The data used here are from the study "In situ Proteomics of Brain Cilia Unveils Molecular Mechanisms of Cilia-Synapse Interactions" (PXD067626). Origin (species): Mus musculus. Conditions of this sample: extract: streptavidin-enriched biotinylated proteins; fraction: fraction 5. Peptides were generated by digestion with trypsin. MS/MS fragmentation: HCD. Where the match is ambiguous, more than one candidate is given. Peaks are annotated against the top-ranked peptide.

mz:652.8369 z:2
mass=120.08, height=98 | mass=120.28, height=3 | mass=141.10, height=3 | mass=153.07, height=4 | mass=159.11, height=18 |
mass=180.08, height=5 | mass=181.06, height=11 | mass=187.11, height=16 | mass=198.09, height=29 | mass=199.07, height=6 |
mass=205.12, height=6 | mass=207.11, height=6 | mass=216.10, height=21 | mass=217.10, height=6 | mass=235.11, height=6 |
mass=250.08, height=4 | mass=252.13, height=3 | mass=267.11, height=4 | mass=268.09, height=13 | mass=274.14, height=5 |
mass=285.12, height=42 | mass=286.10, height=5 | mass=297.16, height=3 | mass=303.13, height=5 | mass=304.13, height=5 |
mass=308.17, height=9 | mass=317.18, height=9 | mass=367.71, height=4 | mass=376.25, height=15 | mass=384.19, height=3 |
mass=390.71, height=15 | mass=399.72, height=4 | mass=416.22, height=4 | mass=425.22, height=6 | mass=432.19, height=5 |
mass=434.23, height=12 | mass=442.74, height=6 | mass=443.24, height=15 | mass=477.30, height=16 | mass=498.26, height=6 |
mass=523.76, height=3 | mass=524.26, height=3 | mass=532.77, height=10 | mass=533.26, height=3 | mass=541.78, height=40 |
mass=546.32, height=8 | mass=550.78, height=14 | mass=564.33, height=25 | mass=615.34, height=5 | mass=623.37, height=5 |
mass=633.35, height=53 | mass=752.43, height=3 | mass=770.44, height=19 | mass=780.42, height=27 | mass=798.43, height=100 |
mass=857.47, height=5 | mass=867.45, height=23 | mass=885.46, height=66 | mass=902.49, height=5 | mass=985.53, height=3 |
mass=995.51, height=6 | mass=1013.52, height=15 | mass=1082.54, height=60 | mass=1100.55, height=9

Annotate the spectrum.
m/z 205.12: y2
m/z 376.25: b1
m/z 477.30: b2
m/z 564.33: b3
m/z 798.43: b5
m/z 885.46: b6
m/z 1013.52: b7
m/z 1100.55: b8
m/z 187.11: y2-H2O
m/z 274.14: y3-H2O
m/z 546.32: b3-H2O
m/z 633.35: b4-H2O
m/z 780.42: b5-H2O
m/z 867.45: b6-H2O
m/z 995.51: b7-H2O
m/z 1082.54: b8-H2O
m/z 770.44: a5
m/z 857.47: a6
m/z 985.53: a7
m/z 198.09: internal SQ-H2O
m/z 207.11: internal SF-CO
m/z 216.10: internal SQ
m/z 217.10: internal SF-H2O
m/z 235.11: internal SF
m/z 285.12: internal SQS-H2O
m/z 303.13: internal SQS
m/z 120.08: imm(F)

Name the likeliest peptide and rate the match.
(tmtpro)-ATSSFSQSVS
Estimated probability: 99%

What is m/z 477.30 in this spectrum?
m/z 477.30 is identified as b2, representing the first 2 residues (AT), charge 1+.

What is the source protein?
BRI3-binding protein (Bri3bp, Q8BXV2), residues 55 to 64.

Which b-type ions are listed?
b1, b2, b3, b5, b6, b7 and b8.

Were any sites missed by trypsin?
No missed sites.